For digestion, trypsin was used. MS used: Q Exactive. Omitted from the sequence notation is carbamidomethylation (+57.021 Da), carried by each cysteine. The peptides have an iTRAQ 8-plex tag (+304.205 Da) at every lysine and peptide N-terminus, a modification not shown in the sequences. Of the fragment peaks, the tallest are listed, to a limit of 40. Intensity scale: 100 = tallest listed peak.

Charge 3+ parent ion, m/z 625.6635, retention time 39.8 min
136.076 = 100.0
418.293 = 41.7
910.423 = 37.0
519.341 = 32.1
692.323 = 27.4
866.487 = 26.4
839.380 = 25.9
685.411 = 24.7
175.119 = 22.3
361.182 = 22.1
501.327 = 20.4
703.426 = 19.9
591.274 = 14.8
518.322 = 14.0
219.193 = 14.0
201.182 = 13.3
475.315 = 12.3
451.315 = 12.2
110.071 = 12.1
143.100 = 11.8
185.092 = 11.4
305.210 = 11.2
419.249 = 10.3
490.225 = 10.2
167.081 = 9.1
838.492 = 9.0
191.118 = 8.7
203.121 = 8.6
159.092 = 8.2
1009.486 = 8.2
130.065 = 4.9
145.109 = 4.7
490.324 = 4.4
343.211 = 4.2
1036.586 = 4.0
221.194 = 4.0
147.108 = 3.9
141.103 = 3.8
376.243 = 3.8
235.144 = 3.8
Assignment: ITPSYVAFTTEGER
Probability: 99%
Mods: only the fixed ones | Chemical formula: C77[13C]7H131N20[15N]O27 | Theoretical neutral mass: 1873.9728 Da | Matched intensity: 75% | Backbone bonds with an ion: 11 of 13 | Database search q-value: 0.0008
Marked peaks: 175.119 y1 +R, 361.182 y3 +GE, 490.225 y4 +E, 591.274 y5 +T, 692.323 y6 +T, 839.380 y7 +F, 910.423 y8 +A, 1009.486 y9 +V, 418.293 b1 +I, 519.341 b2 +T, 703.426 b4 +PS, 866.487 b5 +Y, 1036.586 b7 +VA, 501.327 b2-H2O, 685.411 b4-H2O, 838.492 a5, 167.081 internal PS-H2O, 185.092 internal PS, 136.076 imm. Y, 305.210 tag ion